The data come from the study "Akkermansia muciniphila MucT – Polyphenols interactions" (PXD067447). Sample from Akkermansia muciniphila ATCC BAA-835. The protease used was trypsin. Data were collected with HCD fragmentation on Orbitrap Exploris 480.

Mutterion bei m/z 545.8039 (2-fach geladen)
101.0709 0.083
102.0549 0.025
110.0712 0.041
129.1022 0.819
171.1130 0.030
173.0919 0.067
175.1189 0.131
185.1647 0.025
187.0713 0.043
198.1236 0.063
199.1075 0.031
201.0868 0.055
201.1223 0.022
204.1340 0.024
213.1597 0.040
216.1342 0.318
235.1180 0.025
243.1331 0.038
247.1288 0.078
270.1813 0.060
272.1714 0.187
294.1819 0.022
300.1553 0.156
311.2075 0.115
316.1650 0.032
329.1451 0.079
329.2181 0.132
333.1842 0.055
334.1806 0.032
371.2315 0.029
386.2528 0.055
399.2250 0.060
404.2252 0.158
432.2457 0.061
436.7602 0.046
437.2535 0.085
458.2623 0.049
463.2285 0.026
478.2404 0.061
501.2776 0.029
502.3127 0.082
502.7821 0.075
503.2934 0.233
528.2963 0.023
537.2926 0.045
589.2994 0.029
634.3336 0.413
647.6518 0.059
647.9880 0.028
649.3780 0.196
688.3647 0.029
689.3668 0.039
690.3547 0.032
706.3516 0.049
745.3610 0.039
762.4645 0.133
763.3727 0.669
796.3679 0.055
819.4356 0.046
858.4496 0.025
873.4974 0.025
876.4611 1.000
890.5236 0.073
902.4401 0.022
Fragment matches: {"y(1)": 175.1189, "y(4)": 502.3127, "y(5)": 649.3780, "y(6)": 762.4645, "y(7)": 890.5236, "b(2)": 201.0868, "b(3)": 329.1451, "b(5)": 589.2994, "y(7)-NH3": 873.4974, "y(7)-NH3^2": 437.2535, "y(8)-H2O^2": 501.2776, "a(2)": 173.0919, "prec-NH3^2": 537.2926, "imm. Q": 101.0709, "imm. E": 102.0549}
Best candidate: AEQLFAQKR [highly likely, 90%]
Chemical formula: C48H79N15O14
Monoisotopic mass: 1089.5931 Da
Source protein: TPR repeat-containing protein (Amuc_0316, B2UMV2)
Organism: Akkermansia muciniphila
Observed mass: 1089.593 Da
Order not shown by the fragments: A1-E2, A6-K8